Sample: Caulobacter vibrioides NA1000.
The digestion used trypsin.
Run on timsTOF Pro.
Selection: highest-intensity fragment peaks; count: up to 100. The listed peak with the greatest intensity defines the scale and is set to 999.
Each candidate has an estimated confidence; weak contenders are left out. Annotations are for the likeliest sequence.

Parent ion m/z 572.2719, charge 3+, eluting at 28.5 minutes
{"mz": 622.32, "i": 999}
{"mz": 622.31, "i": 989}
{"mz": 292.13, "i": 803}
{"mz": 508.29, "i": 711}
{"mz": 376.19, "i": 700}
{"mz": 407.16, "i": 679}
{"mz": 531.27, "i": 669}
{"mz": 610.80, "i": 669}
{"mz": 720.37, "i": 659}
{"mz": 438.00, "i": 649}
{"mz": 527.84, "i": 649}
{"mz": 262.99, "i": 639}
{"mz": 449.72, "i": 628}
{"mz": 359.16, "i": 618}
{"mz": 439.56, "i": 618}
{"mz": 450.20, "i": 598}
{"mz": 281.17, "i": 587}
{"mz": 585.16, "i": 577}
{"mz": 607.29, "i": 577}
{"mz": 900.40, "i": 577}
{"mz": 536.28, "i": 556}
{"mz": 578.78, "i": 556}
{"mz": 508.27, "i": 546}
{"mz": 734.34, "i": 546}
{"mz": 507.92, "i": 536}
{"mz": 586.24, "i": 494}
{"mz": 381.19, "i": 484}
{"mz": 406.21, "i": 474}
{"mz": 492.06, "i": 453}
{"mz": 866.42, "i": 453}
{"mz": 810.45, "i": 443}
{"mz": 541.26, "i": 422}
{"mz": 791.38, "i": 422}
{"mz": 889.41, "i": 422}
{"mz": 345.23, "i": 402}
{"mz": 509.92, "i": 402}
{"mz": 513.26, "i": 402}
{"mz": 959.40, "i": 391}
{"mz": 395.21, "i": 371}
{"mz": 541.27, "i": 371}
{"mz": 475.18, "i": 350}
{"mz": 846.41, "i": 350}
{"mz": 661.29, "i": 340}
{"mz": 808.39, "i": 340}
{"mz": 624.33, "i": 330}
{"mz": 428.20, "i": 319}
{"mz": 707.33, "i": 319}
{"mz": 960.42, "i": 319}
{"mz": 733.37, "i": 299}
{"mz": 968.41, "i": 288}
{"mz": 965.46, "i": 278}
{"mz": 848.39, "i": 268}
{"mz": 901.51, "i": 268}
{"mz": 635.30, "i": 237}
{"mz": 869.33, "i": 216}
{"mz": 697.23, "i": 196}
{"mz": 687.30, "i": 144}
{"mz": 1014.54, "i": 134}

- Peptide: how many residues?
  Its length is 16 residues.

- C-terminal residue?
  That is arginine (R).

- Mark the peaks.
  {"622.32": "y5", "508.29": "y4", "376.19": "y6++", "407.16": "internal ENY", "359.16": "b4", "578.78": "y10++", "734.34": "y6-NH3", "541.26": "b6-H2O", "791.38": "y7-NH3", "889.41": "b9-H2O", "345.23": "y3", "808.39": "y7", "733.37": "y6-H2O", "848.39": "y8-NH3", "635.30": "y11++"}

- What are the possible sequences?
  ASAESLYQGGENYVAR
Confidence in the match: high

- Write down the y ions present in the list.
  y3, y4, y5, y6, y7, y10 and y11.